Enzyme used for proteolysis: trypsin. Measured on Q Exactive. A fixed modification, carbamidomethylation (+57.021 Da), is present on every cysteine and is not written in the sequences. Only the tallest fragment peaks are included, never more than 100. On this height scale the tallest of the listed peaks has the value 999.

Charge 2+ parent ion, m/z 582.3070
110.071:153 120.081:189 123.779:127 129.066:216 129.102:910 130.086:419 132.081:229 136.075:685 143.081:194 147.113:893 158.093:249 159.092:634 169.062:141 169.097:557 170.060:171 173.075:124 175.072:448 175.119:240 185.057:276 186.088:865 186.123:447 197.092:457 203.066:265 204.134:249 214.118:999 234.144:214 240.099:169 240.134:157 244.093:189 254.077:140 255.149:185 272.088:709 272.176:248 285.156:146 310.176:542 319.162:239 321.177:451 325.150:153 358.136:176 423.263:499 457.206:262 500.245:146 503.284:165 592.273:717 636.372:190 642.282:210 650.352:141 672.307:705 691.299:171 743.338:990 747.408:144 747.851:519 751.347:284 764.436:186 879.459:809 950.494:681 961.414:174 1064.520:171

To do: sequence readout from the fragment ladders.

At charge 2+, a precursor m/z of 582.3070 gives a neutral mass of 1162.599 Da.

y series, read from the C-terminus, beginning at water plus a proton (19.018):
y1 147.113: +128.095 = K
y2 310.176: +163.063 = Y
y3 423.263: +113.087 = L/I
y5 636.372: +213.109 = a mass that would fit G + R, or N + V
y6 764.436: +128.064 = Q
y7 879.459: +115.023 = D
y8 950.494: +71.035 = A
Remaining mass between the last y ion and MH+: 213.11 = a mass that would fit G + R, or N + V

b series, reading in from the N-terminus, initial value a proton (1.007):
b2 214.118: +213.111 = a mass that would fit G + R, or N + V
b3 285.156: +71.038 = A
b(n) 642.282: +357.126 = residues not identified by this step

Given the precursor mass, the b ion at 642.282 and the y ion at 636.372 break bonds that are 114.04 apart: N
Given the precursor mass, the b ion at 642.282 and the y ion at 423.263 break bonds that are 99.07 apart: V

Putting the steps together: (213.111 Da)ADQNVLYK. This is not a full sequence. L stands for leucine or isoleucine, which have the same mass.

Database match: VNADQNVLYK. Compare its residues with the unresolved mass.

Gap 213.111 -> VN (213.111)
Calculated mass 1162.598 Da; observed 1162.599 Da.

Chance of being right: 99%
Fragment ions:
147.113: y1
310.176: y2
423.263: y3
636.372: y5
764.436: y6
879.459: y7
950.494: y8
214.118: b2
285.156: b3
642.282: b6
129.102: y1-H2O
130.086: y1-NH3
747.408: y6-NH3
197.092: b2-NH3
186.123: a2
358.136: int(DQN)
457.206: int(DQNV)
136.075: Y immonium
Apparently also in the isolation window: DSSMAGYMSSK [z=2] - b2 203.066, y2 234.144, y3 321.177, y6 672.307, y7 743.338, y9 961.414